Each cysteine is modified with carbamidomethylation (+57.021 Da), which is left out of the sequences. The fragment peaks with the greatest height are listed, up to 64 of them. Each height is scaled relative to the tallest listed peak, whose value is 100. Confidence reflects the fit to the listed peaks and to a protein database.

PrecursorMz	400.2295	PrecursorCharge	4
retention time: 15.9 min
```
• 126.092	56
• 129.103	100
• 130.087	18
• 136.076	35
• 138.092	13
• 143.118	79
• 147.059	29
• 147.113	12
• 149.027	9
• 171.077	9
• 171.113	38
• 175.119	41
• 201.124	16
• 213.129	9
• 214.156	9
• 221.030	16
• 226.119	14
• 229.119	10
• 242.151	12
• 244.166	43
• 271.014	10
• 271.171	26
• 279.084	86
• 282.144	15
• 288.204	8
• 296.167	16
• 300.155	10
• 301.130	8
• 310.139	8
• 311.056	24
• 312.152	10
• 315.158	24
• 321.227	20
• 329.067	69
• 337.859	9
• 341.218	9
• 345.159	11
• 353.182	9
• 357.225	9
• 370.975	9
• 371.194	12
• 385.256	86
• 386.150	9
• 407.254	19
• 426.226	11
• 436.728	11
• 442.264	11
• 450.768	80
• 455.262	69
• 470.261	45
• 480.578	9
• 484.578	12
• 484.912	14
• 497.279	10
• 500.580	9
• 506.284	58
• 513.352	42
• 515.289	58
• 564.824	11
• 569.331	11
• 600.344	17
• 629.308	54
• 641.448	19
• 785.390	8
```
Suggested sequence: VEK[Acetyl]AVESGDKKPLR - 0.65; else [Acetyl]-VEKAVESGDKKPLR - 0.15
Neutral mass: 1596.889 Da
Peak labels (first sequence):
m/z 175.119: y1
m/z 288.204: y2
m/z 385.256: y3
m/z 513.352: y4
m/z 641.448: y5
m/z 321.227: y5++
m/z 407.254: y7++
m/z 450.768: y8++
m/z 515.289: y9++
m/z 564.824: y10++
m/z 600.344: y11++
m/z 229.119: b2
m/z 470.261: b4
m/z 569.331: b5
m/z 506.284: y9-H2O++
m/z 201.124: a2
m/z 442.264: a4
m/z 282.144: internal-AVE-H2O
m/z 300.155: internal-AVE
m/z 341.218: internal-K[Acetyl]AV
m/z 353.182: internal-EK[Acetyl]A-H2O
m/z 371.194: internal-EK[Acetyl]A
m/z 126.092: imm. K(ac)-NH3
m/z 143.118: imm. K(ac)

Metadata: Protein digestion was performed with trypsin. The technique used to fragment the peptides was HCD.